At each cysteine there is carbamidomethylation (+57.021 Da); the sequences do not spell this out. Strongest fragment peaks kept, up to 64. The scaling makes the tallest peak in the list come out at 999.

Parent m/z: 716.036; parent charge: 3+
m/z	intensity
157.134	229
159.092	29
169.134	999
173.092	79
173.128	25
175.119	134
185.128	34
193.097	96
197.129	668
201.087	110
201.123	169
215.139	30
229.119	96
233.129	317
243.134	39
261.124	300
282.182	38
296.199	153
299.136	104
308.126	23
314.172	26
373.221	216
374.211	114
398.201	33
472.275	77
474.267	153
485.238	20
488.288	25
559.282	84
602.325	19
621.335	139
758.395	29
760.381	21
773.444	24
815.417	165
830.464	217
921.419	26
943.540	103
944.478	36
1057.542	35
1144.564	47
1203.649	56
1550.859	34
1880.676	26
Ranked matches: {"AIPVVGYSGGTSLEGHFTPTR": 0.99}
Modifications: none
Theoretical neutral mass: 2145.0855 Da
Organism: Sordaria macrospora
Residues the ladder does not order: A1-I2, V4-T11, L13-E14, P19-T20
Fragment annotation: 175.119 y1; 373.221 y3; 474.267 y4; 621.335 y5; 758.395 y6; 815.417 y7; 1057.542 y9; 1144.564 y10; 185.128 b2; 282.182 b3; 157.134 a2; 296.199 int PVV; 308.126 int GYS

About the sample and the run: Sample organism: Sordaria macrospora. Sample conditions: material: mycelium, biotin affinity-enriched proteins; medium: Biomalt maize medium. The digestion used trypsin. The instrument was Q Exactive HF. The peak lists were processed by MaxQuant, which moves fragments of known charge to their 1+ m/z.